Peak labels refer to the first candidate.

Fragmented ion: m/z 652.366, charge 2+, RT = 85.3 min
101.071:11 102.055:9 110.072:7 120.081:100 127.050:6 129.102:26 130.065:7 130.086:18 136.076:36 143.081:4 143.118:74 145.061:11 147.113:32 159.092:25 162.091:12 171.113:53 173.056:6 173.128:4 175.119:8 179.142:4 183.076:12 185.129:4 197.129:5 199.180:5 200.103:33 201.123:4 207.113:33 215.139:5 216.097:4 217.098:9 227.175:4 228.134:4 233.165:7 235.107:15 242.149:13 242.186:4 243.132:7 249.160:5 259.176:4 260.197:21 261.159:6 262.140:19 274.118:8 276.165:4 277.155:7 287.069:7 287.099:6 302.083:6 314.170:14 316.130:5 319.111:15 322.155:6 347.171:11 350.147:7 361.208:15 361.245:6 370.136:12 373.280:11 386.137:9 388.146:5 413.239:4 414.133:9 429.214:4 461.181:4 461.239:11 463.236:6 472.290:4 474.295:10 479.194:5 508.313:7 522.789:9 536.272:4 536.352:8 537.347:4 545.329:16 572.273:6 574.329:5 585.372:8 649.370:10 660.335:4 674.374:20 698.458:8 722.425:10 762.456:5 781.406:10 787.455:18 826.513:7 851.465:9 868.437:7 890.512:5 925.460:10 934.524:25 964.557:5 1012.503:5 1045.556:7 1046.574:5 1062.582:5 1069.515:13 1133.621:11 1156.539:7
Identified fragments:
101.071,immonium Q
102.055,immonium E
120.081,immonium F
129.102,y1-H2O
130.086,y1-NH3
143.118,a2
147.113,y1
171.113,b2
242.149,b3
262.140,y2
314.170,IEA internal
347.171,AQF internal
361.208,y3
413.239,EALV internal
461.239,FIEA internal
474.295,y4
522.789,y9-H2O^2+
545.329,y5
674.374,y6
787.455,y7
934.524,y8
1045.556,y9-NH3
1062.582,y9
1133.621,y10
Best hit: AVAQFIEALVDK
Reliability: 99%
Modified residues: none
Theoretical neutral mass: 1302.7184 Da
Matched intensity: 46%
Observed mass: 1302.717 Da
Peptide ends: one end was not made by the enzyme
Residues whose order the peaks leave open: A1-V2

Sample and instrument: Organism(s): Drosophila melanogaster. The digesting enzyme was trypsin. Fragment spectra were generated by HCD and measured on Q Exactive.